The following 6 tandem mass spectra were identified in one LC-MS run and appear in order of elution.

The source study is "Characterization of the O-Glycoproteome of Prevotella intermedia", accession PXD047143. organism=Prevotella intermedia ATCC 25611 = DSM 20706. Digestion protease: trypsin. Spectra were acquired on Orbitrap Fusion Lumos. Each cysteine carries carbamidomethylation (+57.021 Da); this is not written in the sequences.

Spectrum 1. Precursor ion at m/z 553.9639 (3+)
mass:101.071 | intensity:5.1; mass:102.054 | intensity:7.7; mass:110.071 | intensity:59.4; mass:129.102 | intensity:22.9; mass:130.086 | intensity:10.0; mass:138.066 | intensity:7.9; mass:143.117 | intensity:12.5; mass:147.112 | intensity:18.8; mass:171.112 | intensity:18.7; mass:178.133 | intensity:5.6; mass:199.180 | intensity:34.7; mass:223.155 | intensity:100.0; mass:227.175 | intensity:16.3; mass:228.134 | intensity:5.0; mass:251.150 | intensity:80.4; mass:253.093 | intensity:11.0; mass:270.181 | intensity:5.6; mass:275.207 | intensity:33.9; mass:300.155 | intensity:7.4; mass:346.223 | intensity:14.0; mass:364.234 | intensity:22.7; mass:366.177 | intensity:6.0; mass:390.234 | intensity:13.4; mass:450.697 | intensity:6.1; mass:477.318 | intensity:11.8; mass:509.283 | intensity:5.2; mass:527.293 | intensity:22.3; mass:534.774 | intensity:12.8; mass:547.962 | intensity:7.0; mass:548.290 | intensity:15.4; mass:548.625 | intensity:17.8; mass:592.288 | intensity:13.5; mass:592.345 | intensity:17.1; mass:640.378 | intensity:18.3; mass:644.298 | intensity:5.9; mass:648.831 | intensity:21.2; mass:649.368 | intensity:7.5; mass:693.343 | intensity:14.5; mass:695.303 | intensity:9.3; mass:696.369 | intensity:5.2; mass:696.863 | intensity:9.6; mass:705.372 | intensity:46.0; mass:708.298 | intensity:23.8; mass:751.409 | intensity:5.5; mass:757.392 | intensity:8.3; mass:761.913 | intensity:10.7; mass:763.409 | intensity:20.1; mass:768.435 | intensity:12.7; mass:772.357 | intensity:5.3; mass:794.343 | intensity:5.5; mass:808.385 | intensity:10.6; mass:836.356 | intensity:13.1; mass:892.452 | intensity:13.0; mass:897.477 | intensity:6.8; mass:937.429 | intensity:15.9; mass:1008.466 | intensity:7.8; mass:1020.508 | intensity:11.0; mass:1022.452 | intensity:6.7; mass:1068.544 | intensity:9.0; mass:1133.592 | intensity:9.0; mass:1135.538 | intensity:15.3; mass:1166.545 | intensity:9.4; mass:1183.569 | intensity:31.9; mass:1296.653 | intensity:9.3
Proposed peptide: HIIIDGNEQLHDKK
Reliability: 99%
Error: -2.5 ppm
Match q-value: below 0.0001
Precursor neutral mass: 1658.870 Da
Identified fragments:
101.071	Q immonium
102.054	E immonium
110.071	H immonium
129.102	y1-18
130.086	y1-17
147.112	y1
199.180	II-28 internal
223.155	a2
227.175	II internal
251.150	b2
253.093	HD internal
275.207	y2
346.223	b3-18
364.234	b3
366.177	LHD internal
390.234	y3
477.318	b4
509.283	y4-18
527.293	y4
534.774	y9^2
547.962	parent-18^3
548.290	parent-17^3
548.625	parent-17^3 13C
592.288	y10^2
592.345	b5
640.378	y5
648.831	y11^2
649.368	b6
693.343	b12^2
696.369	y12-18^2
696.863	y12-17^2
705.372	y12^2
751.409	y6-17
757.392	b13^2
761.913	y13^2
763.409	b7
768.435	y6
892.452	b8
897.477	y7
1020.508	b9
1068.544	y9
1133.592	b10
1166.545	y10-17
1183.569	y10
1296.653	y11

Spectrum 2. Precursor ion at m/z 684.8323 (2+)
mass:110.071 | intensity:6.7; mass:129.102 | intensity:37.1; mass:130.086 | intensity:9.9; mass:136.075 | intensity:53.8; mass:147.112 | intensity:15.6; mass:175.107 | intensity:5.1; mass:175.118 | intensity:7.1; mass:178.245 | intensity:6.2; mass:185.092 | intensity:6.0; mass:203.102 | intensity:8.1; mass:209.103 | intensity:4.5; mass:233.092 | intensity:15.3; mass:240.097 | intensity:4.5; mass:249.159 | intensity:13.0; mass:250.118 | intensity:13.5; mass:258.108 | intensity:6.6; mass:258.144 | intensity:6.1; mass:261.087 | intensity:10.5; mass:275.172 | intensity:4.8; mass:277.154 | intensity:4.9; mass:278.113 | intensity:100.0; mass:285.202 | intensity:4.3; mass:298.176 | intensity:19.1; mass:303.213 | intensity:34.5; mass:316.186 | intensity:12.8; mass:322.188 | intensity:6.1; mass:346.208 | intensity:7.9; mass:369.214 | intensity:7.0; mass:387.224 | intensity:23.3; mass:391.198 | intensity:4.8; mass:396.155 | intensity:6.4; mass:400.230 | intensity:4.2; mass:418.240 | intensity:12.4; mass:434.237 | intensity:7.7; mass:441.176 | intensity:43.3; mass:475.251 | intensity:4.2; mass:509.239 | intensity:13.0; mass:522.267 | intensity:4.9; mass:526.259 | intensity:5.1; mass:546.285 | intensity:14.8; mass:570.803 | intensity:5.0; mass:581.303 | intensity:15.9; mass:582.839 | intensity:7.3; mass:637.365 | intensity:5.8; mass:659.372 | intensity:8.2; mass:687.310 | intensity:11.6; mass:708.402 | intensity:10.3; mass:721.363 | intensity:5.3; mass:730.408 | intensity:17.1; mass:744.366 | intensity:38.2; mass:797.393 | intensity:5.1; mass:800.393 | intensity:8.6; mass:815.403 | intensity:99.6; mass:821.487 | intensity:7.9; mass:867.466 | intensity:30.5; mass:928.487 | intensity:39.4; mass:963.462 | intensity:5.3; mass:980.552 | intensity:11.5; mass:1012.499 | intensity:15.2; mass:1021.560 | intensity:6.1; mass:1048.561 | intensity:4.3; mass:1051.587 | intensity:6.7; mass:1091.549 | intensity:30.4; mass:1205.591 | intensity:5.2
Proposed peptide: YNYIAYYDRK
Reliability: 99%
Error: -0.7 ppm
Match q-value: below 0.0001
Precursor neutral mass: 1367.650 Da
Identified fragments:
129.102	y1-18
130.086	y1-17
136.075	Y immonium
147.112	y1
249.159	YI-28 internal
250.118	a2
261.087	b2-17
277.154	YI internal
278.113	b2
285.202	y2-18
303.213	y2
391.198	NYI internal
400.230	y3-18
418.240	y3
441.176	b3
581.303	y4
744.366	y5
797.393	y6-18
815.403	y6
928.487	y7
1091.549	y8
1205.591	y9
Further peaks fit a co-eluting peptide: TTLAIHAIAEAQK [z=2] - b2 203.102, y2 275.172, b3 316.186, y3 346.208, b4 387.224, y4 475.251, y5 546.285, b6 637.365, y6 659.372, b7 708.402, y7 730.408, b8 821.487, y8 867.466, y9 980.552, b10 1021.560, y10 1051.587

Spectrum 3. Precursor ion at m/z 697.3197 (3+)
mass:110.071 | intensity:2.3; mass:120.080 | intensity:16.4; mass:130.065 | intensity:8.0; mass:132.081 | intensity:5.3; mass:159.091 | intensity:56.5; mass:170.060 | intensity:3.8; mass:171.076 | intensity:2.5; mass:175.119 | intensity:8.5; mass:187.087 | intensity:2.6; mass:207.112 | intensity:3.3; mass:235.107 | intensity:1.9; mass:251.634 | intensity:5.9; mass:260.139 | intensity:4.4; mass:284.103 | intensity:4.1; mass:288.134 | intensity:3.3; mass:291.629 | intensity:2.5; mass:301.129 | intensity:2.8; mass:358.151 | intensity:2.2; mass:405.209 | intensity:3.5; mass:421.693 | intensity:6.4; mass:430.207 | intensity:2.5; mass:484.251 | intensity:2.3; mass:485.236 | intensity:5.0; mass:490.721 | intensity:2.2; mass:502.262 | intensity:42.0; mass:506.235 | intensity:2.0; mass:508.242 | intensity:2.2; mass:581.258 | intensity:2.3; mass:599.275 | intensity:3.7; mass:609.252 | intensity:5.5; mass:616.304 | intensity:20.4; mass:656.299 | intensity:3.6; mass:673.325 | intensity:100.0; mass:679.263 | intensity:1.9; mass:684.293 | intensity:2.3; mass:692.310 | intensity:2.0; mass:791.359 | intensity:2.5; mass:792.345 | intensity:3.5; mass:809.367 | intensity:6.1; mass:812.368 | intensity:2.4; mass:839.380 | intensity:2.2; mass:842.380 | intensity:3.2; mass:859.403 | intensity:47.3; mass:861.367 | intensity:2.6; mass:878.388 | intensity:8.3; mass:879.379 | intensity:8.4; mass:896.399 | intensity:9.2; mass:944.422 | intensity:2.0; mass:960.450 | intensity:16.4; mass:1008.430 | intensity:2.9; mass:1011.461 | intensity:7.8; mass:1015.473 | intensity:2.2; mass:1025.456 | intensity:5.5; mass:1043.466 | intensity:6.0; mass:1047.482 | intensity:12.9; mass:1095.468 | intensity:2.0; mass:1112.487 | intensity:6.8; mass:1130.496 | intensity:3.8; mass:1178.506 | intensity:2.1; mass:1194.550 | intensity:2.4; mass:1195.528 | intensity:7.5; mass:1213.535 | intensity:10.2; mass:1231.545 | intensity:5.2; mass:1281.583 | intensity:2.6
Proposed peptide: WNNGHSLSFSTWGNPTER
Reliability: 99%
Error: -1.4 ppm
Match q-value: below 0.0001
Precursor neutral mass: 2088.937 Da
Identified fragments:
110.071	H immonium
120.080	F immonium
159.091	W immonium
175.119	y1
207.112	SF-28 internal
235.107	SF internal
251.634	y4^2
260.139	TW-28 internal
284.103	b2-17
288.134	TW internal
301.129	b2
358.151	WGN internal
405.209	y3
421.693	y7-17^2
430.207	y7^2
484.251	y4-18
485.236	y4-17
502.262	y4
581.258	a5
599.275	y5-17
609.252	b5
616.304	y5
656.299	y6-17
673.325	y6
679.263	b6-17
791.359	b7-18
792.345	b7-17
809.367	b7
842.380	y7-17
859.403	y7
878.388	b8-18
879.379	b8-17
896.399	b8
960.450	y8
1015.473	a9
1025.456	b9-18
1043.466	b9
1047.482	y9
1112.487	b10-18
1130.496	b10
1194.550	y10
1213.535	b11-18
1231.545	b11
1281.583	y11

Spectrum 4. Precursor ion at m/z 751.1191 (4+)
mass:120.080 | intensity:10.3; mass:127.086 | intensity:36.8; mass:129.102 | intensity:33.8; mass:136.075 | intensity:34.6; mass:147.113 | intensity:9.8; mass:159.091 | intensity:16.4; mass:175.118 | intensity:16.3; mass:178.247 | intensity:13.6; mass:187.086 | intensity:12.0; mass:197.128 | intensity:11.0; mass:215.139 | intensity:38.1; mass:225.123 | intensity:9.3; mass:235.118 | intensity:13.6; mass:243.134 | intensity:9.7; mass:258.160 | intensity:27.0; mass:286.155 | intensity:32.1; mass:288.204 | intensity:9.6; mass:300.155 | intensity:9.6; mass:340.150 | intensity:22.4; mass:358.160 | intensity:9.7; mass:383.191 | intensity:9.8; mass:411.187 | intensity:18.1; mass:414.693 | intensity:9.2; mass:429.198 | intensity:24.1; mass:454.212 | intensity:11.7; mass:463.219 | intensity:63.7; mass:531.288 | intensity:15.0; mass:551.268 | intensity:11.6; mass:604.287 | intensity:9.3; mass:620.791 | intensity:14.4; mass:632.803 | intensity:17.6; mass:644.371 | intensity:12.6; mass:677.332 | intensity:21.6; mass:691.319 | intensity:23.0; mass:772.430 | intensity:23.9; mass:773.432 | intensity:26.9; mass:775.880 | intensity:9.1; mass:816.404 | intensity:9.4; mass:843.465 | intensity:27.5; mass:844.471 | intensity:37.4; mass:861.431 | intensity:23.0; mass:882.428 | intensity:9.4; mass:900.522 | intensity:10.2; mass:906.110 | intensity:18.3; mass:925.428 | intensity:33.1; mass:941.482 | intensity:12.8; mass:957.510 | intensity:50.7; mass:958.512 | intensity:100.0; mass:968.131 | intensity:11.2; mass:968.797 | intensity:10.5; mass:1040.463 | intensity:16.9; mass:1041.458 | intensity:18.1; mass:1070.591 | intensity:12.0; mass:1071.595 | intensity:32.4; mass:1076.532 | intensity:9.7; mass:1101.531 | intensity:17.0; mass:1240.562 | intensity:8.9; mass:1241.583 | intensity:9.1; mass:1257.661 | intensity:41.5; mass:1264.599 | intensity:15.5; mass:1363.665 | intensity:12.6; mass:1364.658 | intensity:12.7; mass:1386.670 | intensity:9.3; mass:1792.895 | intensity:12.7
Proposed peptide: VWAGNARPEYLEYVITVDPHSPNM[Oxidation]AR
Reliability: 99%
Error: -2.6 ppm
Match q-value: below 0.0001
Precursor neutral mass: 3000.447 Da
Identified fragments:
136.075	Y immonium
159.091	W immonium
175.118	y1
258.160	a2
286.155	b2
414.693	y7^2
454.212	y8-18^2
463.219	y8^2
604.287	y5
620.791	y11^2
677.332	y12^2
691.319	y6
816.404	b14-17^2
861.431	y8-64
882.428	y23^3
906.110	y24^3
925.428	y8
968.131	y25^3
1040.463	y9
1041.458	y9 13C
1240.562	y11
1386.670	b12

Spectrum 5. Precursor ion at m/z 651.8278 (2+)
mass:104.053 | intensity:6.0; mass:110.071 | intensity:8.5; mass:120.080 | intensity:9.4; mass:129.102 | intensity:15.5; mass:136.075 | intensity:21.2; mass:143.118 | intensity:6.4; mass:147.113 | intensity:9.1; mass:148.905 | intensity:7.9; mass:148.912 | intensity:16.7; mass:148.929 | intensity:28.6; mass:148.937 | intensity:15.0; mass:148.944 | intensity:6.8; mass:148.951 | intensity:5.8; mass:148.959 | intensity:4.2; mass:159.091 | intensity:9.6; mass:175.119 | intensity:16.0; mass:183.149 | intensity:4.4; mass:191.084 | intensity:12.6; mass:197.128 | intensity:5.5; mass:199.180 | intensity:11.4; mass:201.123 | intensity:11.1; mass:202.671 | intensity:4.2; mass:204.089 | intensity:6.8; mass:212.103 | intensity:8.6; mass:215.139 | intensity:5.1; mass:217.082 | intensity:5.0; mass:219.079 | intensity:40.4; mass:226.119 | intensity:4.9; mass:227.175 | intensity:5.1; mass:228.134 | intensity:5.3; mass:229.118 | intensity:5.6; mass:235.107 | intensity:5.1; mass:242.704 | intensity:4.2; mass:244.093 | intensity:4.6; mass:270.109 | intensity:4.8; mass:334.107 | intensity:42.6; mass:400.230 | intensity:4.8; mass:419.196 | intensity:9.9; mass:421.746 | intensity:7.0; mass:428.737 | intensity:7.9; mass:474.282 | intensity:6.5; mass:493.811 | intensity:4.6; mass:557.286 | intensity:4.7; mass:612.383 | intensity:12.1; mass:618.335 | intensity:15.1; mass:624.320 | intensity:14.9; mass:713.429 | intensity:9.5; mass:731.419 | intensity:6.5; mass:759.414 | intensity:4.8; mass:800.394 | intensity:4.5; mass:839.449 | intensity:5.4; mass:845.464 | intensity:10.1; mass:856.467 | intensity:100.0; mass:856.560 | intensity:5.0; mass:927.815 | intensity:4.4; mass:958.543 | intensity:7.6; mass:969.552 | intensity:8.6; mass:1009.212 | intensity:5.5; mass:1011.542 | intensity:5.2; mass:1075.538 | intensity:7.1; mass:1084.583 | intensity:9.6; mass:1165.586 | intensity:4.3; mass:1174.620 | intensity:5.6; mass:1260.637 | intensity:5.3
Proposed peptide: M[Oxidation]ADIPGVEWIR
Reliability: 99%
Error: -2.1 ppm
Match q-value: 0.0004
Precursor neutral mass: 1301.641 Da
Identified fragments:
104.053	M immonium
159.091	W immonium
175.119	y1
191.084	a2
219.079	b2
270.109	b3-64
334.107	b3
428.737	y7^2
474.282	y3
759.414	y6
856.467	y7
969.552	y8
1084.583	y9

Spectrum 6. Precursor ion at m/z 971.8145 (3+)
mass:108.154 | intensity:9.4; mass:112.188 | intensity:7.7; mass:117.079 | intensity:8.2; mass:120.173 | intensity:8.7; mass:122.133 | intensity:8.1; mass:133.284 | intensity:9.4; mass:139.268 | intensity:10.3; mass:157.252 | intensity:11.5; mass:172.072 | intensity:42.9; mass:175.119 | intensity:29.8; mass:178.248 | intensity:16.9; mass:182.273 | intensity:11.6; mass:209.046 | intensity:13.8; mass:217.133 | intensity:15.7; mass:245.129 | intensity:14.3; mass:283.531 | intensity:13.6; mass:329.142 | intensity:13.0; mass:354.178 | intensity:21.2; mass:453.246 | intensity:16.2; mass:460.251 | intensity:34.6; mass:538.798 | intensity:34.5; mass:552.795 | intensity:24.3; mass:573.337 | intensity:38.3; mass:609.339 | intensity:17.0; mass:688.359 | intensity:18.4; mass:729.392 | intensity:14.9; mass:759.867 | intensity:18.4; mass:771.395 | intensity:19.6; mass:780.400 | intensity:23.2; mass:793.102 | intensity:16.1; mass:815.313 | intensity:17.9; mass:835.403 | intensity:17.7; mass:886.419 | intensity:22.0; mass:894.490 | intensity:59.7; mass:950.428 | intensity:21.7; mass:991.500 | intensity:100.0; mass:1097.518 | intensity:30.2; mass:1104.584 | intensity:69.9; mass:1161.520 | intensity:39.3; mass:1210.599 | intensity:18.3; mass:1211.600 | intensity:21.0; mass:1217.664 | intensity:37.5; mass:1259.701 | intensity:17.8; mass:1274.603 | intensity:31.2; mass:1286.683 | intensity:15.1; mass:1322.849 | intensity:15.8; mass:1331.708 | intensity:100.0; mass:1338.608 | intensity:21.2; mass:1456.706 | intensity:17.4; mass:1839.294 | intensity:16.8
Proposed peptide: FFRPQLSDLINPFLM[Oxidation]QDM[Oxidation]DIAVDR
Reliability: 90%
Error: +0.5 ppm
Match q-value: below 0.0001
Precursor neutral mass: 2912.422 Da
Identified fragments:
175.119	y1
217.133	PF-28 internal
245.129	PF internal
460.251	y4
552.795	b9^2
573.337	y5
609.339	b10^2
688.359	y6
771.395	y7-64
835.403	y7
950.428	y8
991.500	b8
1104.584	b9
1161.520	y10-64
1217.664	b10
1274.603	y11-64
1331.708	b11
1338.608	y11